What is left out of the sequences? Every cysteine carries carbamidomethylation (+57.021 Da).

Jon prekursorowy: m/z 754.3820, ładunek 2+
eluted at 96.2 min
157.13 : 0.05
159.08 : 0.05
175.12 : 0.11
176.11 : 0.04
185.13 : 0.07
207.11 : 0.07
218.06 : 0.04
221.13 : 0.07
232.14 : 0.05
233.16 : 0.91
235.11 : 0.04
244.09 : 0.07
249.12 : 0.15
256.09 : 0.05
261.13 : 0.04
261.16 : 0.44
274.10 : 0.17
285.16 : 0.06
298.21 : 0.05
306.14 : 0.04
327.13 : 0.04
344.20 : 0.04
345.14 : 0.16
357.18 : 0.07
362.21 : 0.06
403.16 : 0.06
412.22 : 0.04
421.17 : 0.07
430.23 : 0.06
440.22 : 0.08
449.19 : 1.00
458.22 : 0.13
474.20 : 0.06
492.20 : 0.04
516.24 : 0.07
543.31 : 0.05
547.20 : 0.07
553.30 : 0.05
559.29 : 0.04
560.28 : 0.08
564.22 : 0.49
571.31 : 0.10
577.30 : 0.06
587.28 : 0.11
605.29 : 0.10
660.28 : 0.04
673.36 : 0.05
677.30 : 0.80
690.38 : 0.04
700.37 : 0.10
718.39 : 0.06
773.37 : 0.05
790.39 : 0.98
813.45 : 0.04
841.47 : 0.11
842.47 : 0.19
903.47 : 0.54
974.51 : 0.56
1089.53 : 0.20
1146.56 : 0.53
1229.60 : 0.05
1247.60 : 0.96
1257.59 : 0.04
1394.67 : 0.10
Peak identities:
  175.12 y1
  232.14 y2
  449.19 y4
  564.22 y5
  677.30 y6
  790.39 y7
  903.47 y8
  974.51 y9
  1089.53 y10
  1146.56 y11
  1247.60 y12
  1394.67 y13
  261.16 b2
  362.21 b3
  605.29 b6
  547.20 y5-NH3
  660.28 y6-NH3
  773.37 y7-NH3
  1229.60 y12-H2O
  344.20 b3-H2O
  516.24 b5-H2O
  587.28 b6-H2O
  700.37 b7-H2O
  813.45 b8-H2O
  233.16 a2
  577.30 a6
  157.13 AL-CO internal
  159.08 TG internal
  185.13 AL internal
  218.06 GC internal
  221.13 FT-CO internal
  244.09 GDA internal
  249.12 FT internal
  256.09 TGD-H2O internal
  274.10 TGD internal
  298.21 ALL internal
  306.14 FTG internal
  345.14 TGDA internal
  357.18 GDAL internal
  421.17 FTGD internal
Best candidate: IFTGDALLIDGCGR, probability 99%
Modifications: only the fixed ones | Chemical formula: C65H106N18O21S | Calculated mass: 1506.7501 Da | Explained intensity: 86% | Backbone bonds with an ion: 12 of 13 | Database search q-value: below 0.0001 | Protein match: Bifunctional protein: Zn-dependent hydrolase including glyoxylases (N-terminal) and Rhodanese-related sulfurtransferase (C-terminal) (Rmet_3484, Q1LHM0) | Location: 135-148 | Residues the ladder does not order: G11-C12

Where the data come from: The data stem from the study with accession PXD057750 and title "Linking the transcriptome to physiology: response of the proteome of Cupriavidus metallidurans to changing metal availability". Sample origin: Cupriavidus metallidurans CH34. Conditions of this sample: medium: Tris-buffered mineral salt medium with sodium gluconate. Protein digestion was performed with trypsin. Instrument used: Orbitrap Exploris 480. Fragmentation used: HCD.